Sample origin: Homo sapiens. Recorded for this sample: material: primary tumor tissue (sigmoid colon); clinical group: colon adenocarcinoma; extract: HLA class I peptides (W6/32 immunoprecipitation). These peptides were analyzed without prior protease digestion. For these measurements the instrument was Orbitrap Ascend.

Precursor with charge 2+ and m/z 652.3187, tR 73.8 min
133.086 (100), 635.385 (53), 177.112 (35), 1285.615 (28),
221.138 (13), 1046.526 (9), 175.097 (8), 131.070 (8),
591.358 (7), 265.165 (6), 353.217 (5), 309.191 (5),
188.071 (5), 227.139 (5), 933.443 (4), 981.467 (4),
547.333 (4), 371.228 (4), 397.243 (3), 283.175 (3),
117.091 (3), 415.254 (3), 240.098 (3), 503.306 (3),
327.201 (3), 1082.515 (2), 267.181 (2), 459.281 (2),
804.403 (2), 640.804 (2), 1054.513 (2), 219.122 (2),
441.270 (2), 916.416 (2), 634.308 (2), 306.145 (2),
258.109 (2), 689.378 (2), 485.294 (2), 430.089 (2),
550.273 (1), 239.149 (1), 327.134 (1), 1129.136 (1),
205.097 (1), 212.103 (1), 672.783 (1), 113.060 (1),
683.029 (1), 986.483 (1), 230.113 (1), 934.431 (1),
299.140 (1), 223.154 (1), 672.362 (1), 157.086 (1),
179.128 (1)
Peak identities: y1 205.10 | a2 230.11 | b2-H2O 240.10 | b2 258.11 | y2 306.15 | b9++ 550.27 | y5 689.38 | y6 804.40 | y7-NH3 916.42 | y7 933.44 | b8-NH3 981.47 | y8 1046.53 | b9-NH3 1082.52
Call: QEIEDRLNTW
Posterior probability: 0.90
Alternatives: none close
Calculated mass: 1302.6204 Da | Error: +1.9 ppm | Bonds covered: 6 of 9 | Protein: Nesprin-2 (SYNE2, Q8WXH0) | Protein positions: 5910-5919 | Organism: Homo sapiens | Precursor neutral mass: 1302.623 Da | Residues the ladder does not order: Q1-E2, R6-N8